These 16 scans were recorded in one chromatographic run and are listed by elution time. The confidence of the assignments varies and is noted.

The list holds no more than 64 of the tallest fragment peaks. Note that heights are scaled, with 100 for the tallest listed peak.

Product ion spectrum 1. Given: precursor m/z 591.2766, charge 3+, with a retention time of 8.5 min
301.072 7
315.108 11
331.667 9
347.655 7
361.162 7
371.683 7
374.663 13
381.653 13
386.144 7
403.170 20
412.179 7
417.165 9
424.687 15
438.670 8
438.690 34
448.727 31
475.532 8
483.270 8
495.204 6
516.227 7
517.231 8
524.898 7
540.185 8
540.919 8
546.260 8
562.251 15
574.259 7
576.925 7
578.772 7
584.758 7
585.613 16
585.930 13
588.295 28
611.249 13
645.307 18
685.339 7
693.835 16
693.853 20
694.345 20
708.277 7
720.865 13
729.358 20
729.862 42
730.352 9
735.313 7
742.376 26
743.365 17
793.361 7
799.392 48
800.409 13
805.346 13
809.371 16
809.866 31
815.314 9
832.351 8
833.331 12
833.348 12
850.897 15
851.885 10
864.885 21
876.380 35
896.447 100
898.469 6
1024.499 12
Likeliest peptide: AT[Dehydrated]C[Carbamidomethyl]APQHGAPGPGPADASK
Assignment confidence: highly likely
Alternative assignments: none
Calculated mass: 1770.8108 Da | Bond coverage: 12 of 18 | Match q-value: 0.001 | Source protein: Filamin-A (FLNA, P21333) | Location: 2541-2559 | Stretches of unproven order: P5-Q6, P14-K19
Fragment assignments:
y6+ 588.295
y7+ 645.307
y8+ 742.376
y8++ 371.683
y9+ 799.392
y10+ 896.447
y10++ 448.727
y12+ 1024.499
y15++ 693.835
y16++ 729.358
y17++ 809.371
y18++ 850.897
b3+ 315.108
b4+ 386.144
b6+ 611.249
b7++ 374.663
b8+ 805.346
b8++ 403.170
b9+ 876.380
b9++ 438.690
y15-NH3++ 685.339
parent-NH3+++ 585.613

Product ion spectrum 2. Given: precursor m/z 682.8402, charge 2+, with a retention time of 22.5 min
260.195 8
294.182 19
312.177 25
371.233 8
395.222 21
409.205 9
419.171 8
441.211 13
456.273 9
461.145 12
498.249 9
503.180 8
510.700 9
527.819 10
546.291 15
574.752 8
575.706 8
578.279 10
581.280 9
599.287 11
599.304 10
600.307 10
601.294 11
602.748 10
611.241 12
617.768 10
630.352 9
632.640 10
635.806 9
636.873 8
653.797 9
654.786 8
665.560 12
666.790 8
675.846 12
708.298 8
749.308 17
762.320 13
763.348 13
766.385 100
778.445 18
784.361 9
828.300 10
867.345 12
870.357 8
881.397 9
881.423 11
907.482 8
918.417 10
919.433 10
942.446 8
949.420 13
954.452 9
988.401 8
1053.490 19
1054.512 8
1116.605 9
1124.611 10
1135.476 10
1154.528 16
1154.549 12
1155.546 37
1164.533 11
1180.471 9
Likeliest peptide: PLTTADPIDEHR
Assignment confidence: about even
Alternative assignments: none
Fragment assignments:
y2+ 312.177
y6+ 766.385
y7+ 881.423
y7++ 441.211
y10+ 1154.549
b6+ 599.304
b10+ 1053.490
b3-H2O+ 294.182
b4-H2O+ 395.222

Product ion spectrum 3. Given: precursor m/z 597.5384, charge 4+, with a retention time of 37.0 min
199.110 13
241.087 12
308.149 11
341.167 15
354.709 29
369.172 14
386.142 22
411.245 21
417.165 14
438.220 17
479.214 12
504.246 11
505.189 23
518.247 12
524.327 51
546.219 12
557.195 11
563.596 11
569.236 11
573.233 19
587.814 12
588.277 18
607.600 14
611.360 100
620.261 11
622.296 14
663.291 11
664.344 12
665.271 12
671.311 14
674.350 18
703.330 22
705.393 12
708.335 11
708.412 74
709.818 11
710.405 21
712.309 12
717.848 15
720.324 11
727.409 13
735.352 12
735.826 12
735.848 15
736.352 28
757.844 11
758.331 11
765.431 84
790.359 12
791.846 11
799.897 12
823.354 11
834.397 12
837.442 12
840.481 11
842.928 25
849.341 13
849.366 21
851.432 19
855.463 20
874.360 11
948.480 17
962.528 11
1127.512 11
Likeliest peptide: QQM[Oxidation]WISKPEYDEAGPSIVHR
Assignment confidence: more likely than not
Alternative assignments: QQMW[Oxidation]ISKPEYDEAGPSIVHR - less likely
Same sequence; the site is what is uncertain.
Source protein: Actin, gamma-enteric smooth muscle (ACTG2, P63267) | Location: 354-373
Fragment assignments for the leading candidate:
y3+ 411.245
y4+ 524.327
y5+ 611.360
y6+ 708.412
y6++ 354.709
y7+ 765.431
y11++ 622.296
y13++ 735.352
y15++ 842.928
b5+ 703.330
b6+ 790.359
y9-NH3+ 948.480
y15-NH3++ 834.397
b3-H2O+ 386.142
b9-NH3+ 1127.512
int(PEYD) 505.189
y13++ iso1 735.848

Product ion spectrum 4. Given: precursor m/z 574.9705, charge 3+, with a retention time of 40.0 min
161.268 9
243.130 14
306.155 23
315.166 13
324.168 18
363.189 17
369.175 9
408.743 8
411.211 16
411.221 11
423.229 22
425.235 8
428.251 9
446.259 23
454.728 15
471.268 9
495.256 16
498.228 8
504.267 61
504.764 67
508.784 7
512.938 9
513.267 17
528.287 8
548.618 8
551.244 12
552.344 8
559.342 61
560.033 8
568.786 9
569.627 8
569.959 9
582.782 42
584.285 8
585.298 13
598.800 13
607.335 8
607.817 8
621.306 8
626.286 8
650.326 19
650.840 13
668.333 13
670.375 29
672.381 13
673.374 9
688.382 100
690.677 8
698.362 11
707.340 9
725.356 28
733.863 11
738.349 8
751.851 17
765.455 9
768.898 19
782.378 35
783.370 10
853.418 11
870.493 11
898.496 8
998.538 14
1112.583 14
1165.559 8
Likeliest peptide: VSHVSTGGGAS[Dehydrated]LELLEGK
Assignment confidence: highly likely
Alternative assignments: none
Calculated mass: 1721.8948 Da | Bond coverage: 11 of 17 | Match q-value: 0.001 | Stretches of unproven order: V1-S2, S5-T6, S11-L12, L15-K18
Fragment assignments:
y4+ 446.259
y5+ 559.342
y6+ 688.382
y8+ 870.493
y9++ 471.268
y10+ 998.538
y11++ 528.287
y12+ 1112.583
y14++ 650.840
y16++ 768.898
y16+++ 512.938
b3+ 324.168
b4+ 423.229
b7+ 668.333
b8+ 725.356
b8++ 363.189
b9+ 782.378
b10+ 853.418
b13++ 582.782
y3-H2O+ 315.166
y4-H2O+ 428.251
y6-H2O+ 670.375
y13-NH3++ 598.800
b3-H2O+ 306.155
b7-H2O+ 650.326
b8-H2O+ 707.340
int(LE) 243.130
int(S[Dehydrated]LEL) 425.235

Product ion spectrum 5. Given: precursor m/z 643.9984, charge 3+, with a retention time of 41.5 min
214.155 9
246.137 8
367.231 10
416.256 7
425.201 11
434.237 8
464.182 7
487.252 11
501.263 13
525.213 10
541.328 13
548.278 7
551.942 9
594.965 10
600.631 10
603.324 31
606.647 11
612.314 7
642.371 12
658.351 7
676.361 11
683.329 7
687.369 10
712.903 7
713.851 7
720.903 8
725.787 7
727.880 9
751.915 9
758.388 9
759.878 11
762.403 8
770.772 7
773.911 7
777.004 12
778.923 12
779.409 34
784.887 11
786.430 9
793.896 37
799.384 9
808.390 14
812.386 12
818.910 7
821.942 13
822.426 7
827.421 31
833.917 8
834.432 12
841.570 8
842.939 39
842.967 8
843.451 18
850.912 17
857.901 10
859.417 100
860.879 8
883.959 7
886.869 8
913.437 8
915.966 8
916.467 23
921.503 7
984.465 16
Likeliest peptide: VLMATNRPDTLDPALM[Oxidation]R
Assignment confidence: more likely than not
Alternative assignments: VLMATNRPDTLDP[Oxidation]ALMR - less likely
Same sequence; the site is what is uncertain.
Source protein: 26S proteasome regulatory subunit 7 (PSMC2, P35998) | Location: 317-333
Fragment assignments for the leading candidate:
y5+ 603.324
y13++ 758.388
y14++ 793.896
y15++ 859.417
y16++ 915.966
b7+ 786.430
y14-H2O++ 784.887
y15-CH4SO++ 827.421
y15-NH3++ 850.912
y16-CH4SO++ 883.959
b6-H2O+ 612.314

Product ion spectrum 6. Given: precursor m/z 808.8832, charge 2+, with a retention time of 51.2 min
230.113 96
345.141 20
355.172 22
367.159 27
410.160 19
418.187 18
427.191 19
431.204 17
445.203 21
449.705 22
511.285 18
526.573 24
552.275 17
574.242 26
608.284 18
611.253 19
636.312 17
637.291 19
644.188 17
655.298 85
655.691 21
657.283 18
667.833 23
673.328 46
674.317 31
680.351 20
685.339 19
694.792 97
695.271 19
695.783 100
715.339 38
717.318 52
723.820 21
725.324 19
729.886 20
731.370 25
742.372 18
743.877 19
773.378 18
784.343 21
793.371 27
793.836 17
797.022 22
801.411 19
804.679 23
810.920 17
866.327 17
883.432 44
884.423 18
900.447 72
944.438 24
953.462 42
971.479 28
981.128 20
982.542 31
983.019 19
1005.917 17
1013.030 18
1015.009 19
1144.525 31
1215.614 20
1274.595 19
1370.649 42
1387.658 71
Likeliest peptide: ESTGAQVQVAGDMLPN
Assignment confidence: about even
Alternative assignments: none
Fragment assignments:
y2+ 230.113
y7+ 717.318
y9+ 944.438
b6+ 574.242
b7+ 673.328
b9+ 900.447
b10+ 971.479
b14+ 1387.658
b7-H2O+ 655.298
b8-NH3+ 784.343
b9-NH3+ 883.432
b10-H2O+ 953.462
b14-NH3+ 1370.649

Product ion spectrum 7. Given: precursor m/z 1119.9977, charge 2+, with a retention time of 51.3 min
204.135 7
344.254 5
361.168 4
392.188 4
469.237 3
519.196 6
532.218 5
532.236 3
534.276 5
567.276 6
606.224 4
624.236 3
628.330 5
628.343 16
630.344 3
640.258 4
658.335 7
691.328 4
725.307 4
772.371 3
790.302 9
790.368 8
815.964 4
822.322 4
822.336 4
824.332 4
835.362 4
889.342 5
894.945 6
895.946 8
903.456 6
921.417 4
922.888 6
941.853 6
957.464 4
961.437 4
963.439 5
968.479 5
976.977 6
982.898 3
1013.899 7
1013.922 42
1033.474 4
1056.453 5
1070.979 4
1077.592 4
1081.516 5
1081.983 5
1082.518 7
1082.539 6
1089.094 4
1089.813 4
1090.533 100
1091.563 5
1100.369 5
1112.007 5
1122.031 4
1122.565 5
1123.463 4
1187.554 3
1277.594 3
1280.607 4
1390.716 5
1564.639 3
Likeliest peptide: VIPSFMC[Carbamidomethyl]QAGDFTNHN[Deamidated]GTGGK
Assignment confidence: less likely
Alternative assignments: VIPSFMC[Carbamidomethyl]QAGDFTN[Deamidated]HNGTGGK - less likely
Same sequence; the site is what is uncertain.
Fragment assignments for the leading candidate:
y2+ 204.135
y10+ 1033.474
y15+ 1564.639
y19++ 1013.922
b8+ 963.439

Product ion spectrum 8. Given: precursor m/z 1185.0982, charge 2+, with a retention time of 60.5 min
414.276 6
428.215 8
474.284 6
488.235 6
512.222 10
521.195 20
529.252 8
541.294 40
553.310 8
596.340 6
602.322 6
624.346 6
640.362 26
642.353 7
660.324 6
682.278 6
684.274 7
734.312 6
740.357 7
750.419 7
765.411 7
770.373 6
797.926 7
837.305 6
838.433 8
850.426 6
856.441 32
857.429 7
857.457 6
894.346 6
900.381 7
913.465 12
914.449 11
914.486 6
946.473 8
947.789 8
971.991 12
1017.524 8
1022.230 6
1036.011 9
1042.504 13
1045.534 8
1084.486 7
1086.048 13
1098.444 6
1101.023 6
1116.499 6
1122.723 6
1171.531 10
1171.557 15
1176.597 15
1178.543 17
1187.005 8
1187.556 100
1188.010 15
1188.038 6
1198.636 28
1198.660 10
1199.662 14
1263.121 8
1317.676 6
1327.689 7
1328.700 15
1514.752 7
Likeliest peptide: AQVEIVTDGEEPAEM[Oxidation]IQVLGPK
Assignment confidence: highly likely
Alternative assignments: none
Calculated mass: 2368.1832 Da | Bond coverage: 9 of 21 | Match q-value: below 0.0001 | Source protein: Macrophage-capping protein (CAPG, P40121) | Location: 206-227 | Stretches of unproven order: A1-V3, T7-D8, P12-V18, L19-K22
Fragment assignments:
y4+ 414.276
y11+ 1198.660
y12+ 1327.689
y19++ 1036.011
b4+ 428.215
b5+ 541.294
b6+ 640.362
b8+ 856.441
b9+ 913.465
b10+ 1042.504
b11+ 1171.557
b8-H2O+ 838.433
parent-NH3++ 1176.597
y11+ iso1 1199.662

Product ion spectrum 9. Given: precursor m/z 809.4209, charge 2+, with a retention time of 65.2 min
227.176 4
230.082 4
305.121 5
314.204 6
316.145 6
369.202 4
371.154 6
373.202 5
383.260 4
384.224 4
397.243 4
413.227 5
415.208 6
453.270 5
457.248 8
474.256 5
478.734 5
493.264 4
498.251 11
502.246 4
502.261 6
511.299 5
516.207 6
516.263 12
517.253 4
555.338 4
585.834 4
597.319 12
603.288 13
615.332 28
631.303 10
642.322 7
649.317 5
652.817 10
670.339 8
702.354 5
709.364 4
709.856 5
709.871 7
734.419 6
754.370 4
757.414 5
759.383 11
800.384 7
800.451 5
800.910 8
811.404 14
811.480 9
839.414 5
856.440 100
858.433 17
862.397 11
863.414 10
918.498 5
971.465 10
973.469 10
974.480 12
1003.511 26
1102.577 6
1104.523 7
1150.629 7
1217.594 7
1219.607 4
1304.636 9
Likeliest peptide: SLLSDVFPGVQYHR
Assignment confidence: almost certain
Alternative assignments: none
Calculated mass: 1616.8311 Da | Bond coverage: 9 of 13 | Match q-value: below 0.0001 | Source protein: Cytoplasmic dynein 1 heavy chain 1 (DYNC1H1, Q14204) | Location: 2159-2172 | Cleavage: one end was not made by the enzyme | Stretches of unproven order: S1-L2, Q11-R14
Fragment assignments:
y4+ 603.288
y5+ 702.354
y6+ 759.383
y7+ 856.440
y8+ 1003.511
y8++ 502.261
y9+ 1102.577
y10+ 1217.594
y11+ 1304.636
y11++ 652.817
y12++ 709.364
b3+ 314.204
b5+ 516.263
b6+ 615.332
y7-NH3+ 839.414
b5-H2O+ 498.251
b6-H2O+ 597.319
parent-NH3++ 800.910
int(LL) 227.176
y12++ iso1 709.871

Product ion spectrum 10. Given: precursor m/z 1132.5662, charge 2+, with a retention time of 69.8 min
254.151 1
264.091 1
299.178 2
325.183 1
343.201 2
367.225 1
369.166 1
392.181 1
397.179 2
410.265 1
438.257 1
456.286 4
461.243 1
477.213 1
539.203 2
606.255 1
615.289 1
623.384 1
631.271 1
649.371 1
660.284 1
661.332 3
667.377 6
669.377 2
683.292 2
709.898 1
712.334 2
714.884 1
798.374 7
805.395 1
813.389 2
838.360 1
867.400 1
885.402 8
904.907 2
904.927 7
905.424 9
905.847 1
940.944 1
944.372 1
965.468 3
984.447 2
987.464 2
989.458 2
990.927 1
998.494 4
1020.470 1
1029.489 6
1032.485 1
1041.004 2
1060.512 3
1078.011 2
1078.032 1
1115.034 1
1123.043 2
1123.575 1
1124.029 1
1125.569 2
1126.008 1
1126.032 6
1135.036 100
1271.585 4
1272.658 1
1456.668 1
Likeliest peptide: ALLSAPNPDDPLANDVAEQWK
Assignment confidence: more likely than not
Alternative assignments: none
Fragment assignments:
y3+ 461.243
y5+ 661.332
y8+ 989.458
y9+ 1060.512
y16++ 904.927
b5+ 456.286
b7+ 667.377
b7-H2O+ 649.371
parent-H2O++ 1123.575
parent-NH3++ 1124.029
y16++ iso1 905.424

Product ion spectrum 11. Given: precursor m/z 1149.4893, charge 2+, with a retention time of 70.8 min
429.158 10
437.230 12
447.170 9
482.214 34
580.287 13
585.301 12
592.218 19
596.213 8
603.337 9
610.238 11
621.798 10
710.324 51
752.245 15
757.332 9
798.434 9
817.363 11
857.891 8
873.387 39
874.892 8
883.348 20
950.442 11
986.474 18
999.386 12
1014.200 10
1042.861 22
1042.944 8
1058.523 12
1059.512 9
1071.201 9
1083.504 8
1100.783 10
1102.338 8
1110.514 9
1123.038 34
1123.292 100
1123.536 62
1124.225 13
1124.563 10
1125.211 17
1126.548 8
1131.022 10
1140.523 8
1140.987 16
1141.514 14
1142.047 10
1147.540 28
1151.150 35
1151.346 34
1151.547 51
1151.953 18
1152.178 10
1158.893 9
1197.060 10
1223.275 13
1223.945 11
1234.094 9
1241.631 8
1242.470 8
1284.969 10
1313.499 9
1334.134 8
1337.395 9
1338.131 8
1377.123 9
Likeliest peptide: TDETYC[Carbamidomethyl]IDNEALYDIC[Carbamidomethyl]FR
Assignment confidence: highly likely
Alternative assignments: none
Calculated mass: 2296.9616 Da | Bond coverage: 7 of 17 | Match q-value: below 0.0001 | Cleavage: one end was not made by the enzyme | Stretches of unproven order: T1-T4, C6-I7, D8-A11, D14-I15, C16-R18
Fragment assignments:
y3+ 482.214
y5+ 710.324
y6+ 873.387
y7+ 986.474
b4+ 447.170
b5+ 610.238
b7+ 883.348
b4-H2O+ 429.158
b5-H2O+ 592.218
b6-H2O+ 752.245
parent-NH3++ 1140.987

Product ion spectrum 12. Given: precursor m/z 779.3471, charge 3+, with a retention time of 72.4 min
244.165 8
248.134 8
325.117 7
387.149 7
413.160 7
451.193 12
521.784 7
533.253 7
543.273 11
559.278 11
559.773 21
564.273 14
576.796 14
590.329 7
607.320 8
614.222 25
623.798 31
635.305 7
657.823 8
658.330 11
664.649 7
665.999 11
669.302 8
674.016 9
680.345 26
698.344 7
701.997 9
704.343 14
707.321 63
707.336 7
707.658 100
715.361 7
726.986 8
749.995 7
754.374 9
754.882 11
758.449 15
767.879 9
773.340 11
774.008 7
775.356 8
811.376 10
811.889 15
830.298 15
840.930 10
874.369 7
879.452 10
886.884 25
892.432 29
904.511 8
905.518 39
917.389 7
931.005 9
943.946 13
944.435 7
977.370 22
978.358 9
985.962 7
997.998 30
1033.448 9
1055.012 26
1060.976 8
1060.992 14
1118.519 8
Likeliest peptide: TDPHLC[Trioxidation]DFLETHFLDEEVK
Assignment confidence: about even
Alternative assignments: none
Fragment assignments:
y7+ 879.452
y9++ 559.278
y10++ 623.798
y11++ 680.345
y13++ 811.376
y14++ 886.884
y17+++ 707.321
b4+ 451.193
b5+ 564.273
b7+ 830.298
b8+ 977.370
y6-NH3+ 715.361
parent-H2O+++ 773.340
int(PHLC[Trioxidation]D) 614.222
y17+++ iso1 707.658

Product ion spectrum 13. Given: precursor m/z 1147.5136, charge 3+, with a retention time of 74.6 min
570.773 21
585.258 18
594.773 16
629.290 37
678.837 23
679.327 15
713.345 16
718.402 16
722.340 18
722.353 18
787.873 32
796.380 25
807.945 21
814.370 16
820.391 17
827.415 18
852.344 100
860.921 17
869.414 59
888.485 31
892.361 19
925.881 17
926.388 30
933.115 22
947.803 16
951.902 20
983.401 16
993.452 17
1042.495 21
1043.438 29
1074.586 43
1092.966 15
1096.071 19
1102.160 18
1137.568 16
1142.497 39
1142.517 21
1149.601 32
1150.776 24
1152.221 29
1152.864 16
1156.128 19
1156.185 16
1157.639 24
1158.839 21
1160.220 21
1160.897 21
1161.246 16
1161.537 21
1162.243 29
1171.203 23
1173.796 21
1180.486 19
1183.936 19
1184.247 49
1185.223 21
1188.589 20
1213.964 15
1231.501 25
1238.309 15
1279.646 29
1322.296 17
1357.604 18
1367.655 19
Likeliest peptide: none found

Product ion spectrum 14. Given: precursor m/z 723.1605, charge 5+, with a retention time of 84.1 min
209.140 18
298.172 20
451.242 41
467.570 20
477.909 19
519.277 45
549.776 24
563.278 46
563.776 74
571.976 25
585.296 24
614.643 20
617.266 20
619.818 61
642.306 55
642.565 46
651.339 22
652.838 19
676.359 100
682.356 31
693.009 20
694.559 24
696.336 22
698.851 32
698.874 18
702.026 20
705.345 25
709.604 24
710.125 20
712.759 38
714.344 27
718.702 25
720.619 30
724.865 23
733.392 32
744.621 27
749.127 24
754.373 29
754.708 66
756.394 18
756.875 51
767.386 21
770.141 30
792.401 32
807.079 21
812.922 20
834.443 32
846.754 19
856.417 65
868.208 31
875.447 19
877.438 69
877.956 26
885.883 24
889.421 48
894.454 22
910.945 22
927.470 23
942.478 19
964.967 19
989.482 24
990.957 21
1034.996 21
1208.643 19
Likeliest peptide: SGNTFRPEVHLLPPPSEELALNELVTLTC[Carbamidomethyl]LAR with a calcium ion in place of two protons (+37.947 Da); the site is not settled
Assignment confidence: about even
Alternative assignments: none
Fragment assignments:
y4+ 519.277
y6+ 733.392
y7+ 834.443
y13++ 756.394
y14++ 812.922
y15++ 877.438
y23+++ 875.447
b8+ 889.421
b10++ 563.278
b11++ 619.818
b12++ 676.359
b12+++ 451.242

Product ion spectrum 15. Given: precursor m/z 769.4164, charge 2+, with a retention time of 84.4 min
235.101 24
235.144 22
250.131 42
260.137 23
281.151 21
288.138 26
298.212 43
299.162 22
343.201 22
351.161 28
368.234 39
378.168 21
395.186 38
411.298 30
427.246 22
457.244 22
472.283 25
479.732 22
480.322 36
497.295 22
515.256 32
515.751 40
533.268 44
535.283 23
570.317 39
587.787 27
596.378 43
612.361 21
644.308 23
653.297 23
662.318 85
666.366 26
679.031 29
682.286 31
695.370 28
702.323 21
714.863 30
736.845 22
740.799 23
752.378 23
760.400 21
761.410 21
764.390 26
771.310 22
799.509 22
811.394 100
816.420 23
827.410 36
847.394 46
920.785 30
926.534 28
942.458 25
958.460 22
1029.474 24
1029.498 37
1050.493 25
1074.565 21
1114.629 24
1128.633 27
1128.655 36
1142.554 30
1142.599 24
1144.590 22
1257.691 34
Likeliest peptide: LALIGQSLFGQEVY
Assignment confidence: more likely than not
Alternative assignments: none
Fragment assignments:
y2+ 281.151
y8+ 942.458
b3+ 298.212
b4+ 411.298
b6+ 596.378
b12+ 1257.691
b9-NH3+ 926.534

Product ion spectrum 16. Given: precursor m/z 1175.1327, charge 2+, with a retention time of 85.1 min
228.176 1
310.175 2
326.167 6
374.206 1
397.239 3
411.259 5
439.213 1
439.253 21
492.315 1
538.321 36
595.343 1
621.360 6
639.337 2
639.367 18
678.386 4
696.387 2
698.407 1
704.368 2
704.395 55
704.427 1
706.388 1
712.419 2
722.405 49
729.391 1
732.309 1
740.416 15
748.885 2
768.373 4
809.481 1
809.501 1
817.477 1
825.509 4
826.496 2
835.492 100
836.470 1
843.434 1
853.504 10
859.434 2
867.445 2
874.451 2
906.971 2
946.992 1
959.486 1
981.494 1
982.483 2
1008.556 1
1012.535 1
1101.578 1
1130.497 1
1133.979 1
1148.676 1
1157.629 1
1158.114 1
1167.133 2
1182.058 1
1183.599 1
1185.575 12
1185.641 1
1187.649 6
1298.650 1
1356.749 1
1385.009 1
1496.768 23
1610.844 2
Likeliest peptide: [Delta:H(2)C(2)]-LGEIVTTIPTIGFNVETVEYK
Assignment confidence: highly likely
Alternative assignments: none
Calculated mass: 2348.2515 Da | Bond coverage: 14 of 20 | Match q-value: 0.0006 | Stretches of unproven order: L1-E3, P9-T10, G12-F13, T17-V18, Y20-K21
Fragment assignments:
y2+ 310.175
y3+ 439.213
y5+ 639.337
y6+ 768.373
y7+ 867.445
y8+ 981.494
y10+ 1185.575
y11+ 1298.650
y13+ 1496.768
y13++ 748.885
y18++ 1012.535
b3+ 326.167
b4+ 439.253
b5+ 538.321
b6+ 639.367
b7+ 740.416
b8+ 853.504
y17-H2O++ 946.992
b6-H2O+ 621.360
b7-H2O+ 722.405
b8-H2O+ 835.492
a4+ 411.259
a7+ 712.419
a8+ 825.509

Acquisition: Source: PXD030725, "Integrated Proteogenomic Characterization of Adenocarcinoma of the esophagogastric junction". Sampled organism(s): Homo sapiens. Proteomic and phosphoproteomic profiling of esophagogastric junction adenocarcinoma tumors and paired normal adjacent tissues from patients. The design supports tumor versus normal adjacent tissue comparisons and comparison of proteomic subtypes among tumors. Sample details: material: esophagogastric junction tissue. Enzymatic digestion was performed using trypsin. Instrument = autoflex.